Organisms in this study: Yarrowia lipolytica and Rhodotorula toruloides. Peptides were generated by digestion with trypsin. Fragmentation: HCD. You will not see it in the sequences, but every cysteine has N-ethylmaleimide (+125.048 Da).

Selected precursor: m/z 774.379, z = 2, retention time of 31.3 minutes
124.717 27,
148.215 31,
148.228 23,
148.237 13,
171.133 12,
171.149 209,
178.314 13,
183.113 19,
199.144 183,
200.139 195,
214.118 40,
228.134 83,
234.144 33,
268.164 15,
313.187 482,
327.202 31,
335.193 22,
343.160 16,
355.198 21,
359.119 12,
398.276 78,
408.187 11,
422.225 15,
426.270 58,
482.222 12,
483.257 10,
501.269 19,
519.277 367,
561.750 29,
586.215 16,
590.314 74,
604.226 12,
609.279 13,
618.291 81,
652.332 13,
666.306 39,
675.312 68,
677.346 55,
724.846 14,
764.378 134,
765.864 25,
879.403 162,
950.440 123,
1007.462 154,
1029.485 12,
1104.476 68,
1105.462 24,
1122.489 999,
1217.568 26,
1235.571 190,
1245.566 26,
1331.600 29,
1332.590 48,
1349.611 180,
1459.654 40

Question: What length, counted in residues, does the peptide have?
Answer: Length: 16 residues.

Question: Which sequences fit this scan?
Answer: VVNLDGADSSAPSTSK
Match confidence: 99%

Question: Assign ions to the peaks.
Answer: {"a2": 171.149, "b2": 199.144, "NL-CO internal": 200.139, "VN internal": 214.118, "NL internal": 228.134, "y2": 234.144, "b3": 313.187, "VNL internal": 327.202, "y3": 335.193, "NLD internal": 343.160, "DGAD internal": 359.119, "a4": 398.276, "y4": 422.225, "b4": 426.270, "y5-H2O": 501.269, "y5": 519.277, "y12++": 561.750, "y6": 590.314, "y13-H2O++": 609.279, "y13++": 618.291, "b7-NH3": 652.332, "y14-H2O++": 666.306, "y14++": 675.312, "y7": 677.346, "y15++": 724.846, "y8": 764.378, "p-NH3++": 765.864, "y9": 879.403, "y10": 950.440, "y11": 1007.462, "b11": 1029.485, "y12-H2O": 1104.476, "y12-NH3": 1105.462, "y12": 1122.489, "y13-H2O": 1217.568, "y13": 1235.571, "y14-H2O": 1331.600, "y14-NH3": 1332.590, "y14": 1349.611}